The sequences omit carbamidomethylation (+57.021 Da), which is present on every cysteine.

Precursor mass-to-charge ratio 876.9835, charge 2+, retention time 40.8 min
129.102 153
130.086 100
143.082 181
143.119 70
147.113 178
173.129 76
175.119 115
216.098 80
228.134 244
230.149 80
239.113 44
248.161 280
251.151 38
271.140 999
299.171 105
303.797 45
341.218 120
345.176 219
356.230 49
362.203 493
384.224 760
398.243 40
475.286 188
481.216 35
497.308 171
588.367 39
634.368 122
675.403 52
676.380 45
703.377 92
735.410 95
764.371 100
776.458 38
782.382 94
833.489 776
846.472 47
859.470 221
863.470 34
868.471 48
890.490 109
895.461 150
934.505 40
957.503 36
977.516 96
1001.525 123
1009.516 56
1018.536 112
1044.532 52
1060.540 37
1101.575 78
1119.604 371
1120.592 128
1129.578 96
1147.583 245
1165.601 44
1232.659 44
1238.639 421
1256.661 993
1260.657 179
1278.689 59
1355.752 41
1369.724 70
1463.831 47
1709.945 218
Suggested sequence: [+43.0058]-VQLLHTQNTSLINTK (highly likely, 90%)
Mods: carbamylation on the N-terminus; Molecular formula: C75H129N23O25; Calculated monoisotopic mass: 1751.9530 Da; Mass error: -0.3 ppm; Stretches of unproven order: none
Peak identities: 271.14 = b2, 1256.66 = y11, 384.22 = b3, 362.20 = y3, 1238.64 = y11-H2O, 1119.60 = y10, 248.16 = y2, 1147.58 = b10-H2O, 228.13 = IN internal, 345.18 = y3-NH3, 475.29 = y4, 143.08 = b1, 1260.66 = b11-H2O, 147.11 = y1, 497.31 = b4, 129.10 = y1-H2O, 1001.53 = y9-NH3, 634.37 = b5, 341.22 = LIN internal, 1018.54 = y9, 890.49 = y8, 130.09 = y1-NH3, 977.52 = b8, 735.41 = b6, 216.10 = NT internal, 230.15 = y2-H2O, 1101.58 = y10-H2O, 1369.72 = y12, 1278.69 = b11, 675.40 = y6, 356.23 = a3, 868.47 = parent-NH3++, 676.38 = y12-H2O++, 239.11 = HT internal, 1165.60 = b10, 588.37 = y5, 776.46 = y7, 251.15 = LH internal, 1060.54 = b9-H2O, 481.22 = HTQN internal, 863.47 = b7

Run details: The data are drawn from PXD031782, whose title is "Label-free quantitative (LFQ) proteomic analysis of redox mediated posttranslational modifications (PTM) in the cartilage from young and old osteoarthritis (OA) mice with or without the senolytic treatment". Source organism: Mus musculus. The study asks whether intra-articular senolytic treatment (UBX0101, a p53/MDM2 interaction inhibitor) changes oxidative post-translational modifications (advanced glycation and lipoxidation end products) and protein abundance in knee joint cartilage of young and aged mice with surgically induced osteoarthritis. Young (10 week) and aged (19 month) male mice received anterior cruciate ligament transection and then vehicle or UBX0101 injections, and cartilage proteins were analysed by label-free proteomics. Experimental condition: strain: C57BL/6; material: knee joint cartilage; health: osteoarthritis (anterior cruciate ligament transection). The peptides result from digestion with trypsin. MS instrument: Q Exactive HF.